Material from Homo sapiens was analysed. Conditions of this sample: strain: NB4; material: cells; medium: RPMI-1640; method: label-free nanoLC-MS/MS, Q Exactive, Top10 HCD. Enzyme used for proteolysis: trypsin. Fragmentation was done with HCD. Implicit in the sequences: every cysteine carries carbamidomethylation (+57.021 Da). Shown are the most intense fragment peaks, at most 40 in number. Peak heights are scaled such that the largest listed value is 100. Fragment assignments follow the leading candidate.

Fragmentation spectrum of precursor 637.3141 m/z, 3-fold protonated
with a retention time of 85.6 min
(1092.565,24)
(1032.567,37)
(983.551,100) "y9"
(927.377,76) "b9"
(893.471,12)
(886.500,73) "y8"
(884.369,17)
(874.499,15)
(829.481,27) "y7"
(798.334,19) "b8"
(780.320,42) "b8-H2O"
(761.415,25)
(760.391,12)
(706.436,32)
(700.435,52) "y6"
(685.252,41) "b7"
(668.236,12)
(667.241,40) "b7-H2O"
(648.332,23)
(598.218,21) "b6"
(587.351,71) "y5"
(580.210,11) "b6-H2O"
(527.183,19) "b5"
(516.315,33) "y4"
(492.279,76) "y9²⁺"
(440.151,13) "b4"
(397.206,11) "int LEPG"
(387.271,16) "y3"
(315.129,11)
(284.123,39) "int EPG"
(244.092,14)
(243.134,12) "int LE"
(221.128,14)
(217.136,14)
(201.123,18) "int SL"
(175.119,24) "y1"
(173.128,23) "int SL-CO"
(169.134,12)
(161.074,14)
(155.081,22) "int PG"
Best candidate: [Carbamyl]-GSDHSASLEPGELAELVR, 0.99
Mods: carbamylation on the N-terminus; Formula: C79H128N24O31; Calculated mass: 1908.9177 Da; Precursor mass error: +1.4 ppm; Intensity explained: 75%; Backbone bonds with an ion: 13 of 17; Protein match: N-acetylneuraminate-9-phosphate synthase (NANS, Q9NR45); Organism: Homo sapiens; Measured neutral mass: 1908.920 Da